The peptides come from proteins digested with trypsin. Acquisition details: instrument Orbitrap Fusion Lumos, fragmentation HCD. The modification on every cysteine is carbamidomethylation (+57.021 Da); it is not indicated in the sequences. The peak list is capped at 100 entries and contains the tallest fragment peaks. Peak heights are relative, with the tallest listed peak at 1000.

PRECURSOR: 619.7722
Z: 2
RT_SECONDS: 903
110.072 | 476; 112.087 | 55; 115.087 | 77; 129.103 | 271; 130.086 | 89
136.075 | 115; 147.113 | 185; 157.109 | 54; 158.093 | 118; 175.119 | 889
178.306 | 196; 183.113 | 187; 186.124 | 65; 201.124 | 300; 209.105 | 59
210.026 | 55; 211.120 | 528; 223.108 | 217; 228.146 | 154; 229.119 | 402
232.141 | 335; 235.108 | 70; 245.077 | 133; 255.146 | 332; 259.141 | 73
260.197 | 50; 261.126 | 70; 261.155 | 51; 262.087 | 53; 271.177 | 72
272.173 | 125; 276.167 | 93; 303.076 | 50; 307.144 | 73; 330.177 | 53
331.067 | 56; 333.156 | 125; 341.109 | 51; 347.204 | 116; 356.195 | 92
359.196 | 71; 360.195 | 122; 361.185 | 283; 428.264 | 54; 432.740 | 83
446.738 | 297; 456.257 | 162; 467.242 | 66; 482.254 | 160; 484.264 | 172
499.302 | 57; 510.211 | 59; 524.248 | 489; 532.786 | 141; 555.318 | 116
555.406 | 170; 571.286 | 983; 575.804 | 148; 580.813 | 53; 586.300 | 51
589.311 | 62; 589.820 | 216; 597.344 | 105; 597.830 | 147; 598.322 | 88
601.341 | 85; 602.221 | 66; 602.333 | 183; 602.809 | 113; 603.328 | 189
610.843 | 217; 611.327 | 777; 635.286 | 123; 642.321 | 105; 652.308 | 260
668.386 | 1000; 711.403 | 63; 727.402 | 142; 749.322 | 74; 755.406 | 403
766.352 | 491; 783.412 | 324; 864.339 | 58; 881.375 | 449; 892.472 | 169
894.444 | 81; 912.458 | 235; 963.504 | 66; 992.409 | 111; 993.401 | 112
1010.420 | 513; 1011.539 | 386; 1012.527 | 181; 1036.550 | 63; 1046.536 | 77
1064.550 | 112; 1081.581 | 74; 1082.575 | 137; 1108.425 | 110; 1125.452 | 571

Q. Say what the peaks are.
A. y1 (175.119) | y2 (232.141) | y3 (361.185) | y4 (524.248) | y5 (652.308) | y6 (766.352) | y7 (881.375) | y8 (1010.420) | y9 (1125.452) | b2 (229.119) | y1-H2O (157.109) | y1-NH3 (158.093) | y5-NH3 (635.286) | y6-NH3 (749.322) | y8-H2O (992.409) | y8-NH3 (993.401) | y9-NH3 (1108.425) | a2 (201.124) | Imm-R-NH3 (112.087) | Imm-Y (136.075)

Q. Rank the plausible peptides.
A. LDEDNQYEGR
Probability correct: 99%
Probable co-eluting peptide: ARVEDALHATR/2 at m/z 619.83, with b2 (228.146) | y2 (276.167) | y3 (347.204) | b4 (456.257) | y4 (484.264) | b5 (571.286) | y5 (597.344) | b6 (642.321) | y6 (668.386) | b7 (755.406) | y7 (783.412) | y8 (912.458) | b9 (963.504) | b10 (1064.550)